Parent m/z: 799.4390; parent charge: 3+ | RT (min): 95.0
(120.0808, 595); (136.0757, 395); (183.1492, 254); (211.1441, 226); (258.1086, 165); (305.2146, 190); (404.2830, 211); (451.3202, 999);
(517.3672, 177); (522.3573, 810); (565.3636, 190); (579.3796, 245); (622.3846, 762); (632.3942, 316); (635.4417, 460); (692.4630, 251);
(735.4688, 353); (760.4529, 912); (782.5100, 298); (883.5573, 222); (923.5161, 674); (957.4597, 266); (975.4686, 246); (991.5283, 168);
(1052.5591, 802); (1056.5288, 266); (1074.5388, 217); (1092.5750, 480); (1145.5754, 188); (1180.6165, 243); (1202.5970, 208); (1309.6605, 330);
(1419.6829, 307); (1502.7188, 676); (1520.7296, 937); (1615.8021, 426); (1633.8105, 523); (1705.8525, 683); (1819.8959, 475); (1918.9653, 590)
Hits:
1) [+304.2071]-VLDQYEQEGFTFLAK[+304.2071]	0.99
Molecular formula: C99[13C]14H172N20[15N]4O32 | Theoretical neutral mass: 2395.2921 Da | Error: +1.3 ppm | Bonds covered: 13 of 14 | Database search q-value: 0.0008 | Source protein: Ubiquitin-like modifier-activating enzyme ATG7 (Atg7, Q641Y5) | Position in protein: 648-662 | Taxon: Rattus norvegicus
Fragment ions: y1 451.3202 | y2 522.3573 | y3 635.4417 | y4 782.5100 | y5 883.5573 | b1 404.2830 | b2 517.3672 | b3 632.3942 | b4 760.4529 | b5 923.5161 | b6 1052.5591 | b7 1180.6165 | b8 1309.6605 | internal EQ 258.1086 | imm(F) 120.0808 | imm(Y) 136.0757 | whole tag 305.2146

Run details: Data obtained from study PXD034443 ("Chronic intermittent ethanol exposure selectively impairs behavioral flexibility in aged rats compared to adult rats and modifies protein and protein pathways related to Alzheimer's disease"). Sample organism: Rattus norvegicus. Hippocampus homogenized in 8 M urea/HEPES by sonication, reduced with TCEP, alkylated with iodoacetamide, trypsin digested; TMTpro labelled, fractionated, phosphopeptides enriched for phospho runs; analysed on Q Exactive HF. The sample: material: hippocampus; time: aged (70 weeks old at start); tmt mix: ethanol gavage and water gavage rats; fraction: 4. Proteins were cut into peptides with trypsin. Measurements were performed with Q Exactive HF as the instrument.